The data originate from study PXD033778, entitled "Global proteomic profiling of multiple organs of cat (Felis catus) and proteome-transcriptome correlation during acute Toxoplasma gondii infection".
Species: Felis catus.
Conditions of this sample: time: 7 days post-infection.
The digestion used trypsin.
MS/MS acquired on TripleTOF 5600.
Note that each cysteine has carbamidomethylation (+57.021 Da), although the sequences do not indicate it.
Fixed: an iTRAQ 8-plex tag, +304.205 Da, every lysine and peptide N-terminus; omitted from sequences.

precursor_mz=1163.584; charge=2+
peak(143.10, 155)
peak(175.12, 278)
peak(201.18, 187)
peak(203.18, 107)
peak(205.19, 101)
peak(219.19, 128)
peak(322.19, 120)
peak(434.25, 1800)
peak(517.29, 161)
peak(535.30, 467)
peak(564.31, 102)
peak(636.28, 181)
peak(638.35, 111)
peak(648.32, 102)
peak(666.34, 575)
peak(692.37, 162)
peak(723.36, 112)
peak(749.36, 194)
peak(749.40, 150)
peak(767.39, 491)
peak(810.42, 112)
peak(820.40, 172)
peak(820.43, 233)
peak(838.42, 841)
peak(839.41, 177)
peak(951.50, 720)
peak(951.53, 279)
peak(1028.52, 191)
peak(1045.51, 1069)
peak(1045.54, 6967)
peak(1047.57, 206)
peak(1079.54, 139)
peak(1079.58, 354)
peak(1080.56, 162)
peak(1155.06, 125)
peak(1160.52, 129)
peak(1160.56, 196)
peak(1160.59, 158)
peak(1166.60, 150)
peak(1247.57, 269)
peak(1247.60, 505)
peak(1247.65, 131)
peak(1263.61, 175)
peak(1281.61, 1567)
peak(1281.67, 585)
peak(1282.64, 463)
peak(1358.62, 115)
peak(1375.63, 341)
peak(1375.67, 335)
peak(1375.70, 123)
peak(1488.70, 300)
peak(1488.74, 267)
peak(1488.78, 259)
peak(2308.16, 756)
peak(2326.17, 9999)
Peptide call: ETMTALQSDPQQQELFR
Est. probability: 99%
Alternative assignments: none in contention
Elemental formula: C92[13C]7H160N27[15N]O34S; Monoisotopic mass: 2325.1578 Da; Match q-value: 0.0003; From protein: Very long-chain specific acyl-CoA dehydrogenase, mitochondrial (ACADVL, A0ABI7XNW4); Protein positions: 644-660; Protein's organism: Felis catus; Precursor neutral mass: 2325.153 Da
Marked peaks: y1 = 175.12 | y2 = 322.19 | b1 = 434.25 | b2-H2O = 517.29 | b2 = 535.30 | y4 = 564.31 | a3 = 638.35 | b3-H2O = 648.32 | b3 = 666.34 | y5 = 692.37 | b4 = 767.39 | y6 = 820.43 | b5 = 838.42 | b6 = 951.50 | y8-NH3 = 1028.52 | y8 = 1045.54 | b7 = 1079.58 | parent-NH3^2 = 1155.06 | y9 = 1160.56 | b8 = 1166.60 | y10 = 1247.60 | b9-H2O = 1263.61 | b9 = 1281.61 | y11-NH3 = 1358.62 | y11 = 1375.67 | y12 = 1488.74 | parent = 2326.17